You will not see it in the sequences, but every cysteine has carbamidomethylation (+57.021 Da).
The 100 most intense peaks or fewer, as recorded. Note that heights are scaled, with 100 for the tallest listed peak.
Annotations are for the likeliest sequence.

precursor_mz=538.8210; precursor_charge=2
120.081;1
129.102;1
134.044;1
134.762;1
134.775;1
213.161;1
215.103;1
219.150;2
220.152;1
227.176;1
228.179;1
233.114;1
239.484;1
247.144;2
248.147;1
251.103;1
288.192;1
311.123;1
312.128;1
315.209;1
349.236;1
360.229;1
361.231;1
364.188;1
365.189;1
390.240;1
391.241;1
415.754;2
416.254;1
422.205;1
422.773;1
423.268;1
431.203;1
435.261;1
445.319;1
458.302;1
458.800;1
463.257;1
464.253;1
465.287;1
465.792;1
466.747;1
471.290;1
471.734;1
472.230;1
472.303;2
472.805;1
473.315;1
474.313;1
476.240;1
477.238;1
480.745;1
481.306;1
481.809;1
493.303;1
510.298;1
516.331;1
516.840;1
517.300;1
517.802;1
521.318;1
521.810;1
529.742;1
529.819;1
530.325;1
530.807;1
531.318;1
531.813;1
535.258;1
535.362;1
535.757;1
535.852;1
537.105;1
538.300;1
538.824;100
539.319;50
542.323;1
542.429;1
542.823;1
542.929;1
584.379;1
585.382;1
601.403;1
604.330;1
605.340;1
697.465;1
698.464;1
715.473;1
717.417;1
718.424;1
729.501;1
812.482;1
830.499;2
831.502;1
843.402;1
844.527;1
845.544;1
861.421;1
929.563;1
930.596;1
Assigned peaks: 120.08 (imm F), 134.04 (y1), 213.16 (VL internal), 215.10 (y2-18), 219.15 (a2), 220.15 (a2 iso1), 227.18 (LL internal), 233.11 (y2), 247.14 (b2), 248.15 (b2 iso1), 360.23 (b3), 361.23 (b3 iso1), 415.75 (y7(2+)), 416.25 (y7(2+) iso1), 422.77 (b7(2+)), 445.32 (a4), 465.29 (y8(2+)), 465.79 (y8(2+) iso1), 471.29 (KKDV internal), 472.30 (b8(2+)), 472.81 (b8(2+) iso1), 473.32 (b4), 476.24 (y4), 529.82 (prec-18(2+)), 530.33 (prec-18(2+) iso1), 538.82 (prec(2+)), 584.38 (b5-17), 585.38 (b5-17 iso1), 601.40 (b5), 604.33 (y5), 717.42 (y6), 718.42 (y6 iso1), 729.50 (b6), 812.48 (y7-18), 830.50 (y7), 831.50 (y7 iso1), 844.53 (b7), 929.56 (y8)
ID: FVLLKKDVD
Confidence in the match: very high, 99%
Molecular formula: C51H85N11O14
Theoretical neutral mass: 1075.6277 Da
Precursor error: -0.3 ppm
Intensity explained: 67%
Residues the ladder does not order: none

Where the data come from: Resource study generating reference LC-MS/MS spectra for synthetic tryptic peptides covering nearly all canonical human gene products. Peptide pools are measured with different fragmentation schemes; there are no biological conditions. The sample: run type: standard. Dissociation method: HCD. Origin: chemical peptide synthesis.